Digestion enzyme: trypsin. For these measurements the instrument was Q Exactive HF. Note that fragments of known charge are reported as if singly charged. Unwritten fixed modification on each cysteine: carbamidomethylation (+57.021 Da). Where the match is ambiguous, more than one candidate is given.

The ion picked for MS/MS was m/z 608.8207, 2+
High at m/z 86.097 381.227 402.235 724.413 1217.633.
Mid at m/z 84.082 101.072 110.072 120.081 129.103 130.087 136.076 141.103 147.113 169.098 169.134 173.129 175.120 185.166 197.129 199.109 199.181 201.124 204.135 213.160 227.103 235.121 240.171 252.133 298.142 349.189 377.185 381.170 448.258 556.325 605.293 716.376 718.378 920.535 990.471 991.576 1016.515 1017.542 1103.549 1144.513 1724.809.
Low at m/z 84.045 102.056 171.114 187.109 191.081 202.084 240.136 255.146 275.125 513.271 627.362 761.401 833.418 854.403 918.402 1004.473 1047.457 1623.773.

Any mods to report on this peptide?
The answer is no.

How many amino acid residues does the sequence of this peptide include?
12 amino acid residues.

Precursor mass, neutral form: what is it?
The m/z less the proton mass (1.00728), all multiplied by 2, is 1215.627 Da.

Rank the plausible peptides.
{"LSGGSVWQPTGK": "99%"}

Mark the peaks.
y1 at 147.113, y2 at 204.135, y4 at 402.235, y6 at 716.376, y10 at 1016.515, y11 at 1103.549, b2 at 201.124, y1-H2O at 129.103, y1-NH3 at 130.087, y2-NH3 at 187.109, y5-NH3 at 513.271, b3-H2O at 240.136, a2 at 173.129, SGG internal at 202.084, imm(Q-NH3) at 84.045, imm(K-NH3) at 84.082, imm(L/I) at 86.097, imm(Q) at 101.072

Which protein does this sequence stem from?
L,D-transpeptidase LppS (lppS3, A0ABY3YXU9), residues 81 to 92.